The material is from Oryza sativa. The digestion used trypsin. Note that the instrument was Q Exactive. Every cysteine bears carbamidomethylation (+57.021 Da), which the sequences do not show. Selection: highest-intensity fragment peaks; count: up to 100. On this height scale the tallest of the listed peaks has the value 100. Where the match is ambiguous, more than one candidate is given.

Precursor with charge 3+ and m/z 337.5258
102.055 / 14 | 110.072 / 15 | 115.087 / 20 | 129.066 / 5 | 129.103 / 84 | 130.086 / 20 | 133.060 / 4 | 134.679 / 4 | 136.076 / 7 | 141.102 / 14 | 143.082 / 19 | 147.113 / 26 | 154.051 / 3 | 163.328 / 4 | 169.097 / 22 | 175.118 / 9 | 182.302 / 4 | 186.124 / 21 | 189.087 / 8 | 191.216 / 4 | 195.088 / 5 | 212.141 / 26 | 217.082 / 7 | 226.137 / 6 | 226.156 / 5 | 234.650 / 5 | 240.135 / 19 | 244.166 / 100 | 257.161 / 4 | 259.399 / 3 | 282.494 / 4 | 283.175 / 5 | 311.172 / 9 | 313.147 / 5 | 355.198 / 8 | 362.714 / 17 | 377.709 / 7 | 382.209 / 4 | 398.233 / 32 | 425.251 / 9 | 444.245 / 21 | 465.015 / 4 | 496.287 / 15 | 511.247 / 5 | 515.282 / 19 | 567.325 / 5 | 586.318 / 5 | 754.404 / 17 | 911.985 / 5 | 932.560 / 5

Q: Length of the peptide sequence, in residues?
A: It contains 11 residues.

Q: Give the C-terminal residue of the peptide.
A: The residue is lysine (K).

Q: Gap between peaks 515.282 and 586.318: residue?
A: The spacing comes out at 71.036. That corresponds to alanine (A), residue mass 71.037.

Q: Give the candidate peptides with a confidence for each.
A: AGKPAAAAEPK
Reliability: 0.99

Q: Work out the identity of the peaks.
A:
- y(2), 244.166
- y(1)-H2O, 129.103
- y(1), 147.113
- b(4)-NH3++, 169.097
- y(4), 444.245
- internal-GK, 186.124
- internal-AA-CO, 115.087
- y(1)-NH3, 130.086
- y(5), 515.282
- internal-AA, 143.082
- b(3)-NH3, 240.135
- y(8), 754.404
- b(6), 496.287
- E immonium, 102.055
- b(5), 425.251
- b(8)-NH3++, 311.172
- y(3)-H2O, 355.198
- y(8)++, 377.709
- y(2)-H2O, 226.156
- b(2), 129.066
- internal-PAAAAE, 511.247
- y(6), 586.318
- b(7), 567.325
- internal-GKP, 283.175
- internal-PAAAA, 382.209
- b(3), 257.161

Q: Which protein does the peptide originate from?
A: 60S ribosomal protein L6 (Os02g0591700, Q69L78), residues 39 to 49.

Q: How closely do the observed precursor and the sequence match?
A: The error is -0.1 ppm, given a calculated m/z of 337.5258.